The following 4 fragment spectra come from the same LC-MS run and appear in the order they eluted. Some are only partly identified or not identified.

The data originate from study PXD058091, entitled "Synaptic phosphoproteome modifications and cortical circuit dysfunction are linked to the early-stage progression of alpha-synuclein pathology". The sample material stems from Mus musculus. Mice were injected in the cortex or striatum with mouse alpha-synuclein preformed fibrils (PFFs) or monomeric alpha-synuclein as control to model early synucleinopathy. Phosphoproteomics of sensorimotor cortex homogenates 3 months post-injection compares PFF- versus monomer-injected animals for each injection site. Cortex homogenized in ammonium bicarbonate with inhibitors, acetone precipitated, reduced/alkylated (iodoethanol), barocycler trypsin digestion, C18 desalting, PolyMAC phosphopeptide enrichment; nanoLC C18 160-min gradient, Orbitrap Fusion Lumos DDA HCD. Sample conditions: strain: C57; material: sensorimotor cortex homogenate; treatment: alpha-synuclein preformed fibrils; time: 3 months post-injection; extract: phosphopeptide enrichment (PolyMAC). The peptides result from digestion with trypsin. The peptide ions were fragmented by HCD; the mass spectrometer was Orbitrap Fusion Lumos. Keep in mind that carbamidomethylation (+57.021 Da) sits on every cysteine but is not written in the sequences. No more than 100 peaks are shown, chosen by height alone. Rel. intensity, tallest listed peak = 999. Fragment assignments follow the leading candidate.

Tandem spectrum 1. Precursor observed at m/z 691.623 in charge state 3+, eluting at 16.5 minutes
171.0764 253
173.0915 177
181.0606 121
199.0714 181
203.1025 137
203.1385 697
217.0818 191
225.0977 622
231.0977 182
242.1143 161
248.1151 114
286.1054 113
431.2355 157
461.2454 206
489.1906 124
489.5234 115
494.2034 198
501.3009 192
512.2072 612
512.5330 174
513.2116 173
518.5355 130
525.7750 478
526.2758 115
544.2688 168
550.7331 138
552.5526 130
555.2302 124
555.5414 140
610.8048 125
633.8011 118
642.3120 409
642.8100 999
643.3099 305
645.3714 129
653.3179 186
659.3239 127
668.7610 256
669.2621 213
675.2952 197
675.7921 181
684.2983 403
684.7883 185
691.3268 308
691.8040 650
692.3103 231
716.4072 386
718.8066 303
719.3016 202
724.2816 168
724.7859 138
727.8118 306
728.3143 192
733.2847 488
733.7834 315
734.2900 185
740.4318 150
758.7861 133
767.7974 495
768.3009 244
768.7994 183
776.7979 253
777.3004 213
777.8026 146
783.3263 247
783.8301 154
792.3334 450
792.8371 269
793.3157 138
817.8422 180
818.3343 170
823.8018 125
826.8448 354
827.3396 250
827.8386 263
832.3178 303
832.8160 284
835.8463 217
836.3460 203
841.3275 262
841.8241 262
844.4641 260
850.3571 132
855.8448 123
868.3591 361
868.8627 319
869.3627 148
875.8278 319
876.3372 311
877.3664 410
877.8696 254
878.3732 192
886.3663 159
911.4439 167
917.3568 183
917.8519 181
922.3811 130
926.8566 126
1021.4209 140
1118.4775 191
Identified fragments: 203.1385: y2, 225.0977: b2, 494.2034: b5-H2O, 512.2072: b5, 513.2116: b5 iso1, 668.7610: b11 2+, 669.2621: b11 2+ iso1, 684.2983: b12-H3PO4 2+, 724.2816: b12-H2O 2+, 724.7859: b12-H2O 2+ iso1, 727.8118: b13-H3PO4 2+, 728.3143: b13-H3PO4 2+ iso1, 733.2847: b12 2+, 733.7834: b12 2+ iso1, 734.2900: b12 2+ iso2, 767.7974: b13-H2O 2+, 768.3009: b13-H2O 2+ iso1, 768.7994: b13-H2O 2+ iso2, 776.7979: b13 2+, 777.3004: b13 2+ iso1, 777.8026: b13 2+ iso2, 792.3334: b14-H3PO4 2+, 792.8371: b14-H3PO4 2+ iso1, 832.3178: b14-H2O 2+, 832.8160: b14-H2O 2+ iso1, 835.8463: b15-H3PO4 2+, 836.3460: b15-H3PO4 2+ iso1, 841.3275: b14 2+, 841.8241: b14 2+ iso1, 875.8278: b15-H2O 2+, 876.3372: b15-H2O 2+ iso1, 886.3663: b16-H3PO4 2+, 911.4439: b8, 926.8566: b16-NH3 2+
Candidate peptides: {"HSATDKRDS(+79.97)EEESESTAL with an M+1 precursor": "90%"}
Precursor neutral mass: 2071.847 Da (M+1 peak)

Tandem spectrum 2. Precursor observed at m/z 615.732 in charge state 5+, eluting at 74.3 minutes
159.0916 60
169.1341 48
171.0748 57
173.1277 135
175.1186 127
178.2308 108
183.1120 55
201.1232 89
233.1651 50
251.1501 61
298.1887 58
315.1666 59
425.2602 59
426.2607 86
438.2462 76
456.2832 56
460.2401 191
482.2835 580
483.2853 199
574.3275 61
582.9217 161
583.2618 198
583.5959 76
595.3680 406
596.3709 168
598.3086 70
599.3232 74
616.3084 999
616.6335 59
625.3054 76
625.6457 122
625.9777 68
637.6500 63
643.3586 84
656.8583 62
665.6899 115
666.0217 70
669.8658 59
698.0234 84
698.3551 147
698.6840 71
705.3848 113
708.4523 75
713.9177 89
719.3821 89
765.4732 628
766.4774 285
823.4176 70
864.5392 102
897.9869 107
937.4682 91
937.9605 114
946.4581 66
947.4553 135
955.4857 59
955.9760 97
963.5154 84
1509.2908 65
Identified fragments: 173.1277: int. SL-CO, 175.1186: y1, 183.1120: int. SL-H2O, 201.1232: int. SL, 251.1501: int. LH, 298.1887: y5 2+, 425.2602: y3, 482.2835: y4, 483.2853: y4 iso1, 595.3680: y5, 596.3709: y5 iso1, 643.3586: b5, 656.8583: b11-H3PO4 2+, 708.4523: y6, 719.3821: y14-NH3 2+, 765.4732: y7, 766.4774: y7 iso1, 864.5392: y8, 946.4581: b16-H2O 2+, 955.4857: b16 2+, 955.9760: y18-H2O 2+
Candidate peptides: {"KTYLHPIRHPS(+79.97)LPDSSLSTVGILGLHR": "55%", "KTYLHPIRHPSLPDSS(+79.97)LSTVGILGLHR": "10%", "KTYLHPIRHPSLPDS(+79.97)SLSTVGILGLHR": "10%", "KTYLHPIRHPSLPDSSLS(+79.97)TVGILGLHR": "10%"}
Protein: Voltage-gated inwardly rectifying potassium channel KCNH7 (Kcnh7, Q9ER47)
Taxon: Mus musculus
Precursor neutral mass: 3073.624 Da

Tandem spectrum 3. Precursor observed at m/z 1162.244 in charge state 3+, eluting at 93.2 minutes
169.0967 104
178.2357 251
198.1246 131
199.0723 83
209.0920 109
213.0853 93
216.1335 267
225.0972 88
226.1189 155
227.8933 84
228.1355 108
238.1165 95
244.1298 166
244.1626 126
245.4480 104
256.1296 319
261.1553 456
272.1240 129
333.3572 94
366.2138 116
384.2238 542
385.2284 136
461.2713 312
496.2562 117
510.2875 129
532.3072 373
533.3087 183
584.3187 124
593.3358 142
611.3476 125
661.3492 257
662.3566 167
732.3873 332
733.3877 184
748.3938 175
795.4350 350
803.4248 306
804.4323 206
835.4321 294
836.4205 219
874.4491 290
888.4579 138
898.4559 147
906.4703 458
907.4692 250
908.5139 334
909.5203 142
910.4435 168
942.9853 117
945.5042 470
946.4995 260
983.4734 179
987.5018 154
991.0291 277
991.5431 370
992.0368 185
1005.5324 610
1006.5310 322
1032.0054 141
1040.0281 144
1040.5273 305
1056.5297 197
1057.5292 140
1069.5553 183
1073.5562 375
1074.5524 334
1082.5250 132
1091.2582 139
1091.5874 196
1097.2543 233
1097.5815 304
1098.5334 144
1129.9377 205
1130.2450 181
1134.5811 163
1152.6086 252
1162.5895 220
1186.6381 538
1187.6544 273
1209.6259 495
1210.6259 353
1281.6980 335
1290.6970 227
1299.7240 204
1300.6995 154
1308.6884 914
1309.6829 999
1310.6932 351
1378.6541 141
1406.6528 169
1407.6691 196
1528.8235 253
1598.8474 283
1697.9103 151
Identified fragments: 169.0967: int. PA, 198.1246: int. KS-H2O, 216.1335: int. KS, 225.0972: int. HS, 228.1355: int. LN, 244.1298: y2-NH3, 261.1553: y2, 272.1240: int. AAE, 384.2238: int. LQAA, 385.2284: int. LQAA iso1, 461.2713: y4, 510.2875: b5-H3PO4, 532.3072: y5, 533.3087: y5 iso1, 661.3492: y6, 662.3566: y6 iso1, 732.3873: y7, 733.3877: y7 iso1, 748.3938: b7-H3PO4, 803.4248: y8, 804.4323: y8 iso1, 835.4321: b8-H3PO4, 906.4703: b9-H3PO4, 907.4692: b9-H3PO4 iso1, 945.5042: y10, 946.4995: y10 iso1, 991.0291: y20-H3PO4 2+, 1005.5324: b10-H3PO4, 1006.5310: b10-H3PO4 iso1, 1040.0281: y20 2+, 1040.5273: y20 2+ iso1, 1056.5297: y11-NH3, 1057.5292: y11-NH3 iso1, 1073.5562: y11, 1074.5524: y11 iso1, 1152.6086: b11-H3PO4, 1186.6381: y12, 1209.6259: b12-H3PO4, 1210.6259: b12-H3PO4 iso1, 1299.7240: y13, 1308.6884: b13-H3PO4, 1309.6829: b13-H3PO4 iso1, 1310.6932: b13-H3PO4 iso2, 1528.8235: y15, 1598.8474: y16-NH3
Candidate peptides: {"ILS(+79.97)DVTHSAVFGVPAS(+79.97)KSTQLLQAAAAEASLNK": "45%", "ILS(+79.97)DVTHSAVFGVPASKS(+79.97)TQLLQAAAAEASLNK": "30%", "ILSDVT(+79.97)HSAVFGVPAS(+79.97)KSTQLLQAAAAEASLNK": "5%"}
Precursor neutral mass: 3483.710 Da

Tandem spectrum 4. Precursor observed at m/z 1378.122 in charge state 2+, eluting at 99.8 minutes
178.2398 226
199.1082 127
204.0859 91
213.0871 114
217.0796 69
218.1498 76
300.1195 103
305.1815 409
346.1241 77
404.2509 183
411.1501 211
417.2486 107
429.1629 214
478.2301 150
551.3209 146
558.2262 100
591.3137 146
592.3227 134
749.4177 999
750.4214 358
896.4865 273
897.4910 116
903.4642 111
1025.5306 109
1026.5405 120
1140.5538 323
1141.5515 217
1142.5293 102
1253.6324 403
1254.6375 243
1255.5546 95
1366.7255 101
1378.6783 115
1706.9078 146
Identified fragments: 199.1082: int. PT, 217.0796: b2, 218.1498: y2, 305.1815: y3, 346.1241: b3, 404.2509: y4, 429.1629: b4-H2O, 551.3209: y5, 749.4177: y7, 750.4214: y7 iso1, 896.4865: y8, 897.4910: y8 iso1, 1025.5306: y9, 1026.5405: y9 iso1, 1140.5538: y10, 1141.5515: y10 iso1, 1253.6324: y11, 1254.6375: y11 iso1, 1366.7255: y12
Candidate peptides: {"ESETFSDSS(+79.97)PIEIIDEFPTFVSAK": "65%", "ESETFSDS(+79.97)SPIEIIDEFPTFVSAK": "15%", "ESETFS(+79.97)DSSPIEIIDEFPTFVSAK": "10%", "ESET(+79.97)FSDSSPIEIIDEFPTFVSAK": "5%"}
Protein: Reticulon-4 (Rtn4, Q99P72)
Taxon: Mus musculus
Precursor neutral mass: 2754.229 Da